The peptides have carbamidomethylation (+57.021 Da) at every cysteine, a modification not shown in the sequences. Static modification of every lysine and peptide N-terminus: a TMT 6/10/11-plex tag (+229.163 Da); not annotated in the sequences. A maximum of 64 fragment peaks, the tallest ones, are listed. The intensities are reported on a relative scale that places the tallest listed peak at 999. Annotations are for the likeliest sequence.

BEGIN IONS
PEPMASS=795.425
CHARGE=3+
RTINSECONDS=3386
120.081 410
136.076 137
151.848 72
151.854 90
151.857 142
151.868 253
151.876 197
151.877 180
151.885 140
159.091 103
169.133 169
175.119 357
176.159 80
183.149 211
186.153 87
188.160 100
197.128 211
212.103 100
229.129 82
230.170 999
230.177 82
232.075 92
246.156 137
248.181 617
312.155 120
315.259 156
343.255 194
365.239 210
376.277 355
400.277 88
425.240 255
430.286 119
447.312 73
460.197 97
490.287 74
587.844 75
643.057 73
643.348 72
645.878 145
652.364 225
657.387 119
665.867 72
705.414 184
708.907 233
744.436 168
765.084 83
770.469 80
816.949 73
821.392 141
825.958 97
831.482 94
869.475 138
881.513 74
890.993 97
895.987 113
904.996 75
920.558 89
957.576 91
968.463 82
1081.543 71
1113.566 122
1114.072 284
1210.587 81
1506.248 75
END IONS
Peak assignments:
230.170,whole tag
120.081,imm(F)
175.119,y1
708.907,b11^2
652.364,b10^2
343.255,b1
705.414,b5
315.259,a1
821.392,y8
869.475,b14^2
246.156,y2
895.987,b15-H2O^2
825.958,b13^2
460.197,y4-NH3
957.576,b7-NH3
400.277,b2
968.463,y9
229.129,y2-NH3
1210.587,y11
587.844,b9^2
904.996,b15^2
816.949,b13-H2O^2
1081.543,y10
Ranking:
  LGFTGLRAEELFSSAVCAAR (prob. 0.99)
Molecular formula: C102[13C]4H171N28[15N]O31S
Intensity explained: 42%
Bond coverage: 12 of 19
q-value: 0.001
Order not shown by the fragments: F3-G5, L6-E9, V16-A18

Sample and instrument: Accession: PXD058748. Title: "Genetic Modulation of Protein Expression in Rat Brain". Material from Rattus norvegicus was analysed. Recorded for this sample: material: whole brain. Cleavage enzyme: trypsin. Spectra were acquired by HCD fragmentation; the instrument was Orbitrap Fusion.